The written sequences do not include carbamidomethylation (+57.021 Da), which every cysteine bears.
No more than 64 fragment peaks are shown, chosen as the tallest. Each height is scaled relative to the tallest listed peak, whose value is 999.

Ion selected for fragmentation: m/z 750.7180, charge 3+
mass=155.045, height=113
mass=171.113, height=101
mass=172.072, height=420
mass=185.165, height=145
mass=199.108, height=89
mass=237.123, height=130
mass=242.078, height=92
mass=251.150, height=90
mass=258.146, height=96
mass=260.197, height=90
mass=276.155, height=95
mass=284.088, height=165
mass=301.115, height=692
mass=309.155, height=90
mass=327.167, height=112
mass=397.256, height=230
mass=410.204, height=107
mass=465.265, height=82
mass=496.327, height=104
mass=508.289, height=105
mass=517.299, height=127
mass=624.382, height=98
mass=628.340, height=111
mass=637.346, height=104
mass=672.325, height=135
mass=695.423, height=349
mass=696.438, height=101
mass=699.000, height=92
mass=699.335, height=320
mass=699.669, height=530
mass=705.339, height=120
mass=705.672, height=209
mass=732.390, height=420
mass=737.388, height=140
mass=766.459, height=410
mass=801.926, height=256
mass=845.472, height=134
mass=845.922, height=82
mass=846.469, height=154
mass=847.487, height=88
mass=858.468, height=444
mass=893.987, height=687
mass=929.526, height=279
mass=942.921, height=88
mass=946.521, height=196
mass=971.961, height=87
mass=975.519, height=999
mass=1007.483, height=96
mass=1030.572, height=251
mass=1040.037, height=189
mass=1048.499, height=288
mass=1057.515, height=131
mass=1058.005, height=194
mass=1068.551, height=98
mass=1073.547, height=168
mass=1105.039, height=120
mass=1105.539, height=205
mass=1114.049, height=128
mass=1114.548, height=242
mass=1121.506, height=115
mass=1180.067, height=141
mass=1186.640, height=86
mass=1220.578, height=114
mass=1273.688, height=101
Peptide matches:
* NGEYALERMGVTYAAQVHLK 99%
Mods: none
Formula: C99H156N28O30S
Calculated mass: 2249.1263 Da
Intensity explained: 51%
Cleavages seen: 15 of 19
Protein's organism: Mus musculus
Observed mass: 2249.132 Da
Order not shown by the fragments: E7-G10, L19-K20
Peak assignments:
mass=155.045, height=113 (b2-NH3)
mass=171.113, height=101 (?)
mass=172.072, height=420 (b2)
mass=185.165, height=145 (?)
mass=199.108, height=89 (?)
mass=237.123, height=130 (?)
mass=242.078, height=92 (?)
mass=251.150, height=90 (HL internal)
mass=258.146, height=96 (GVT internal)
mass=260.197, height=90 (y2)
mass=276.155, height=95 (?)
mass=284.088, height=165 (b3-NH3)
mass=301.115, height=692 (b3)
mass=309.155, height=90 (?)
mass=327.167, height=112 (?)
mass=397.256, height=230 (y3)
mass=410.204, height=107 (?)
mass=465.265, height=82 (y8^2+)
mass=496.327, height=104 (y4)
mass=508.289, height=105 (?)
mass=517.299, height=127 (?)
mass=624.382, height=98 (y5)
mass=628.340, height=111 (?)
mass=637.346, height=104 (?)
mass=672.325, height=135 (?)
mass=695.423, height=349 (y6)
mass=696.438, height=101 (?)
mass=699.000, height=92 (?)
mass=699.335, height=320 (?)
mass=699.669, height=530 (?)
mass=705.339, height=120 (?)
mass=705.672, height=209 (?)
mass=732.390, height=420 (?)
mass=737.388, height=140 (?)
mass=766.459, height=410 (y7)
mass=801.926, height=256 (y14^2+)
mass=845.472, height=134 (?)
mass=845.922, height=82 (?)
mass=846.469, height=154 (?)
mass=847.487, height=88 (?)
mass=858.468, height=444 (y15^2+)
mass=893.987, height=687 (y16^2+)
mass=929.526, height=279 (y8)
mass=942.921, height=88 (?)
mass=946.521, height=196 (?)
mass=971.961, height=87 (?)
mass=975.519, height=999 (y17^2+)
mass=1007.483, height=96 (?)
mass=1030.572, height=251 (y9)
mass=1040.037, height=189 (y18^2+)
mass=1048.499, height=288 (?)
mass=1057.515, height=131 (?)
mass=1058.005, height=194 (?)
mass=1068.551, height=98 (y19^2+)
mass=1073.547, height=168 (?)
mass=1105.039, height=120 (?)
mass=1105.539, height=205 (?)
mass=1114.049, height=128 (?)
mass=1114.548, height=242 (?)
mass=1121.506, height=115 (b10)
mass=1180.067, height=141 (?)
mass=1186.640, height=86 (?)
mass=1220.578, height=114 (b11)
mass=1273.688, height=101 (?)
Likely co-fragmented peptide: VISHAISEHVEDAGVHSGDATLMLPTQTISQGAIEK [z=5] - y2 276.155, b5 508.289, y5 517.299, y7 732.390, y8 845.472, y9 946.521

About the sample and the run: Species: Mus musculus. Proteins extracted in 4% SDS, acetone precipitated, reduced/alkylated, LysC/trypsin digested, SDB-RPS StageTip desalted; Easy nLC 1000 with 50 cm C18 column, 240 min gradient, Q Exactive Plus DDA top10 HCD; MaxQuant LFQ. The sample: material: primary hepatocytes; genotype: liver-specific Cluh knockout. Cleavage enzyme: trypsin. Fragmentation | HCD.